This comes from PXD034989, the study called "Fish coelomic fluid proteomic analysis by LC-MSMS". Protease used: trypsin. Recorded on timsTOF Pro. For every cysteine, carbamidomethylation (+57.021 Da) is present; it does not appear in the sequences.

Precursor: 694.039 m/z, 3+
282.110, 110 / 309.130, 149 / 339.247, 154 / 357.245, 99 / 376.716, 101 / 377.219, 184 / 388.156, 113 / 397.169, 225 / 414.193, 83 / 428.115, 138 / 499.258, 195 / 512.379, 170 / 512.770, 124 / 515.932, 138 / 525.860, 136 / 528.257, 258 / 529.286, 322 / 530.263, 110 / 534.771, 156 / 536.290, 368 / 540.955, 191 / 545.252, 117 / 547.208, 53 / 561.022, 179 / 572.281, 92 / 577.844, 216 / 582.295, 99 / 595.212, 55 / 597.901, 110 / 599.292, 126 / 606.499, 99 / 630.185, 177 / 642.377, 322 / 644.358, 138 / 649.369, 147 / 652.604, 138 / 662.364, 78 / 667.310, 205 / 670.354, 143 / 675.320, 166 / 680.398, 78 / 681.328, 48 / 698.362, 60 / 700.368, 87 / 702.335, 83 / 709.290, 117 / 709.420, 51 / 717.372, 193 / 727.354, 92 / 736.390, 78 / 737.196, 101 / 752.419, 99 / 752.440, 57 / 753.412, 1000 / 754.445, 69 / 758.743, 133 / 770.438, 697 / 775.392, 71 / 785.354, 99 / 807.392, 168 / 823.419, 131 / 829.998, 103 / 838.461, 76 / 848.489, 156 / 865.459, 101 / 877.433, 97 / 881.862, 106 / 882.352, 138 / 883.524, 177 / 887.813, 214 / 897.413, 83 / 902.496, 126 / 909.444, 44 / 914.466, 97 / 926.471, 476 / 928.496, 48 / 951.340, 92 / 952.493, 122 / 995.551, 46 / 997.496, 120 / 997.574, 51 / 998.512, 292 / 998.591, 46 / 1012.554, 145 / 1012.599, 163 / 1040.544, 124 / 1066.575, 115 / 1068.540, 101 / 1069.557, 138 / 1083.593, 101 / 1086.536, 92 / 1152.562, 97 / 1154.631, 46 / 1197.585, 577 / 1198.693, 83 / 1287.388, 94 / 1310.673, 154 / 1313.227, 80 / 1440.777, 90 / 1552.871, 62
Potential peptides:
  NYLHIGIDAAELQIGDPIK (very high, 99%)
Mods: none; Molecular formula: C94H150N24O29; Calculated mass: 2079.1001 Da; Explained intensity: 39%; Bonds covered: 10 of 18; Protein: Complement C3-like isoform X1 (LOC113049778, A0A6P6KAT0)
Peaks accounted for: 357.245 (y3); 376.716 (y7-18(2+)); 414.193 (int. QIGD); 499.258 (b9(2+)); 528.257 (b4); 529.286 (y5); 534.771 (b10(2+)); 599.292 (b11(2+)); 642.377 (y6); 681.328 (b6-17); 698.362 (b6); 752.440 (y7-18); 753.412 (y7-17); 770.438 (y7); 883.524 (y8); 909.444 (b8-17); 926.471 (b8); 995.551 (y9-17); 997.496 (b9); 1012.554 (y9); 1040.544 (a10); 1066.575 (y10-17); 1068.540 (b10); 1083.593 (y10); 1154.631 (y11); 1197.585 (b11); 1310.673 (b12); 1552.871 (y15)